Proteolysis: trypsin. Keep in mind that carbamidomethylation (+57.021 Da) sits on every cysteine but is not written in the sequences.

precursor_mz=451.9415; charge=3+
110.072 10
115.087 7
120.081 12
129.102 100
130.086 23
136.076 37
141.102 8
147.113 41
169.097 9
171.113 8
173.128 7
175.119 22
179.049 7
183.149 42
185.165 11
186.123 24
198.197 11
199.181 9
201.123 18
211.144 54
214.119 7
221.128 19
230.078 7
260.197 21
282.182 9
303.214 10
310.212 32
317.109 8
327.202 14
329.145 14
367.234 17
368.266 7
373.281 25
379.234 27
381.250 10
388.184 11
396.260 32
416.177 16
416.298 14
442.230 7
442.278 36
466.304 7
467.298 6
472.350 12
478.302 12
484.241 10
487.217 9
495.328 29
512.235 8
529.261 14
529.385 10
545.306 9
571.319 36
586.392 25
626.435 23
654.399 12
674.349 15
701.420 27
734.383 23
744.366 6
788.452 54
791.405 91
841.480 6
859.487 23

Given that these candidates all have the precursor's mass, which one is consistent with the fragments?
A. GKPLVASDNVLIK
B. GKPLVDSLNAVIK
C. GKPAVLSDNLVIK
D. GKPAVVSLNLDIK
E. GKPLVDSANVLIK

A

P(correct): 0.99
Peak labels: y(1)-H2O at 129.102 | y(1)-NH3 at 130.086 | y(1) at 147.113 | b(2)-NH3 at 169.097 | b(2) at 186.123 | y(2) at 260.197 | int(PLV) at 310.212 | int(SDN) at 317.109 | b(7)++ at 327.202 | int(DNV) at 329.145 | a(4) at 368.266 | y(3) at 373.281 | b(4)-NH3 at 379.234 | int(PLVA) at 381.250 | b(4) at 396.260 | int(SDNV) at 416.177 | int(DNVL) at 442.230 | y(4) at 472.350 | b(5)-NH3 at 478.302 | b(5) at 495.328 | y(5) at 586.392 | y(6) at 701.420 | y(7) at 788.452 | y(8)-H2O at 841.480 | y(8) at 859.487